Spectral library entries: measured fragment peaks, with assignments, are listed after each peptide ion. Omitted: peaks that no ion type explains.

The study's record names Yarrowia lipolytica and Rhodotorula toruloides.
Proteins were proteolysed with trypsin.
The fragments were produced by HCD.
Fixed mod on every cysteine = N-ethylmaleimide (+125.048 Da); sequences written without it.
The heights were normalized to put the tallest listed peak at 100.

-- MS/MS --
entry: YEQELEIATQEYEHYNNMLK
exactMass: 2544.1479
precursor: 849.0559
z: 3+
m/z;norm. int.;Annotation
136.075;48.6;imm Y
147.112;9.9;y1
240.097;10.3;internal-EQ-H2O
243.132;18.9;internal-EL
258.107;18.2;internal-EQ
260.197;6.9;y2
265.117;44.8;a2
293.112;35.7;b2
421.171;21.0;b3
500.234;5.9;internal-EQEL
533.187;6.0;b4-NH3
550.211;21.0;b4
663.301;6.2;b5
726.316;10.4;y11-NH3 2+
734.826;5.8;y11 2+
782.388;12.9;y6
785.354;53.0;y12 2+
811.867;8.4;y13-H2O 2+
820.872;79.2;y13 2+
877.414;68.7;y14 2+
919.445;21.3;y7
932.926;16.5;y15-H2O 2+
941.933;100.0;y15 2+
998.476;85.0;y16 2+
1048.484;12.5;y8
1053.988;19.2;y17-H2O 2+
1062.996;63.2;y17 2+
1118.025;16.0;y18-H2O 2+
1118.513;53.0;y18-NH3 2+
1127.027;63.7;y18 2+
1182.537;8.1;y19-H2O 2+
1191.552;12.3;y19 2+
1211.548;16.0;y9
1340.587;19.2;y10
1569.693;21.8;y12
1640.734;16.8;y13
Reliability: 99%

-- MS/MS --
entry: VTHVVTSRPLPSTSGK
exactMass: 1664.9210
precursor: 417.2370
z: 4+
m/z;norm. int.;Annotation
110.071;28.6;imm H
129.102;25.0;y1-H2O
130.086;13.9;y1-NH3
147.113;21.0;y1
204.135;18.0;y2
209.140;8.4;internal-HV-CO
237.135;11.3;internal-HV
239.115;42.2;internal-TH
288.656;9.9;y6 2+
291.168;31.5;y3
338.184;47.3;b3
392.217;21.7;y4
412.738;8.1;precursor-H2O 4+
437.253;23.9;b4
440.756;22.6;b8 2+
479.248;31.8;y5
489.281;37.8;b9 2+
522.963;75.4;y15 3+
545.828;79.9;b10 2+
565.817;47.1;y11 2+
576.301;20.4;y6
606.344;9.4;y12-H2O 2+
615.352;36.3;y12 2+
655.877;14.1;y13-H2O 2+
664.887;100.0;y13 2+
Reliability: 99%